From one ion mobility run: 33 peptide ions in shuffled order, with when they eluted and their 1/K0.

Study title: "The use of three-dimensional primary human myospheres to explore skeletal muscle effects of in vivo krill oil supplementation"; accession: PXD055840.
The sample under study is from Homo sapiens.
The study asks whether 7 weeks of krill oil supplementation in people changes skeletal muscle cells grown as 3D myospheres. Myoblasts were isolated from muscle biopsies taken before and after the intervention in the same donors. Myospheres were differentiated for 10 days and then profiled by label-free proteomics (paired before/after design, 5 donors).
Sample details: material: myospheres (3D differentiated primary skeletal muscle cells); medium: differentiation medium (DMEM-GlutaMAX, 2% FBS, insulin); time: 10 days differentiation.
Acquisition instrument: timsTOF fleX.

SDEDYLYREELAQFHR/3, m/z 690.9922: 27.4 min, 1/K0 0.884
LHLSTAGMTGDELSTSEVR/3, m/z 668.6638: 23.9 min, 1/K0 0.871
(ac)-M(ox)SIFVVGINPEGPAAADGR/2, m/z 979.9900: 34.8 min, 1/K0 1.124
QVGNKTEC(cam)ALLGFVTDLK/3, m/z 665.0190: 36.7 min, 1/K0 0.906
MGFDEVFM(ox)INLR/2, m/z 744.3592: 39.5 min, 1/K0 0.977
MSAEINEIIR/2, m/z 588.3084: 26.8 min, 1/K0 0.857
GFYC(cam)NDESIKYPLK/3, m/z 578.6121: 23.4 min, 1/K0 0.857
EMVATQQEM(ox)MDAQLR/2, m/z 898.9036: 21.3 min, 1/K0 1.055
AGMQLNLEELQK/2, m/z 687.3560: 29.9 min, 1/K0 0.949
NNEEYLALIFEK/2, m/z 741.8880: 38.0 min, 1/K0 0.982
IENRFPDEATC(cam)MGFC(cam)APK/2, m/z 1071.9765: 26.2 min, 1/K0 1.155
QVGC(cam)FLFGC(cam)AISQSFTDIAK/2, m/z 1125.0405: 41.7 min, 1/K0 1.235
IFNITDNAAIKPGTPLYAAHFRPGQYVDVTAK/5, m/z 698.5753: 31.8 min, 1/K0 1.000
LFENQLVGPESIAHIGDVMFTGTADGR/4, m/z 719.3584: 41.1 min, 1/K0 0.943
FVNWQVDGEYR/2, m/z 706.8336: 26.6 min, 1/K0 0.933
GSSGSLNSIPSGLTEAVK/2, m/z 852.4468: 28.2 min, 1/K0 1.042
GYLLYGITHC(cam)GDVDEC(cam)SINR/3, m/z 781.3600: 29.7 min, 1/K0 0.988
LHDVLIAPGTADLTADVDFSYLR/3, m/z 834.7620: 37.9 min, 1/K0 0.961
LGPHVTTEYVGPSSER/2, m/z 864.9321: 17.4 min, 1/K0 1.037
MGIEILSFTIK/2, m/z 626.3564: 40.2 min, 1/K0 0.899
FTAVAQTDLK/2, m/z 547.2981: 17.8 min, 1/K0 0.858
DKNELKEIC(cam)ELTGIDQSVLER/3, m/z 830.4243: 34.2 min, 1/K0 0.919
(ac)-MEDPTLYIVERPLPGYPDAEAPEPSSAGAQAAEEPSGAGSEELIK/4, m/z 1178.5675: 39.5 min, 1/K0 1.081
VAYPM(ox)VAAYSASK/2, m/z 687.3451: 21.0 min, 1/K0 0.935
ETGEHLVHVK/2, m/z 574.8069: 7.7 min, 1/K0 0.876
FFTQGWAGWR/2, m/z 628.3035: 33.7 min, 1/K0 0.882
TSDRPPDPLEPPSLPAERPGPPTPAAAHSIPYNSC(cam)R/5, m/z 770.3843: 25.8 min, 1/K0 1.000
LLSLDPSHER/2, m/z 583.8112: 18.5 min, 1/K0 0.895
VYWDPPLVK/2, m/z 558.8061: 30.6 min, 1/K0 0.854
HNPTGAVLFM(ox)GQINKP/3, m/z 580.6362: 23.0 min, 1/K0 0.889
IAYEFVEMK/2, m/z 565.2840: 28.2 min, 1/K0 0.862
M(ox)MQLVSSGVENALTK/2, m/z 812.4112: 26.7 min, 1/K0 1.019
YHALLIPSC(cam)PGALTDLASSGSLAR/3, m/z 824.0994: 35.0 min, 1/K0 0.991